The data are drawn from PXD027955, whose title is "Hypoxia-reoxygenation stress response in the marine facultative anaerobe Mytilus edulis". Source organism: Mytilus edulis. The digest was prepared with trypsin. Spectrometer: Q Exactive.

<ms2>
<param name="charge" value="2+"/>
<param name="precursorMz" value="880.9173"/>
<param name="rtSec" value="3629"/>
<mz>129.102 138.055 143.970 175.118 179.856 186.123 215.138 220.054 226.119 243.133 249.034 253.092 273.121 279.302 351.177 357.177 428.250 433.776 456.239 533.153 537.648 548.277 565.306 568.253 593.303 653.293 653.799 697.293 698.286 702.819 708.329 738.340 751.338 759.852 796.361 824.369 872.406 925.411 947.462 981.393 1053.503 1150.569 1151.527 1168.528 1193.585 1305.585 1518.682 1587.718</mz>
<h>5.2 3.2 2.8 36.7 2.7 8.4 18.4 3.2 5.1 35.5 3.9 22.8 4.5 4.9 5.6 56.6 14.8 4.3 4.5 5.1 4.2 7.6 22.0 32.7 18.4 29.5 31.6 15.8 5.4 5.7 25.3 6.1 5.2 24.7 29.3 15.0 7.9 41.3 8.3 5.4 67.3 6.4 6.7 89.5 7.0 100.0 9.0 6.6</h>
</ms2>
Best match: IENVHDKEVEFMDR
Reliability: 0.99
Mods: none
Calculated mass: 1759.8199 Da
Precursor error: +0.1 ppm
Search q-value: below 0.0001
Observed mass: 1759.820 Da
Peak assignments: 175.118: y1, 568.253: y4, 697.293: y5, 796.361: y6, 925.411: y7, 1053.503: y8, 1168.528: y9, 1305.585: y10, 653.293: y10²⁺, 702.819: y11²⁺, 1518.682: y12, 759.852: y12²⁺, 824.369: y13²⁺, 243.133: b2, 357.177: b3, 456.239: b4, 593.303: b5, 708.329: b6, 1193.585: b10, 273.121: y2-NH3, 751.338: y12-NH3²⁺, 947.462: b8-H2O, 215.138: a2, 428.250: a4, 565.306: a5, 872.406: parent-NH3²⁺, 253.092: int(HD), 351.177: int(NVH), 653.799: y10²⁺ isotope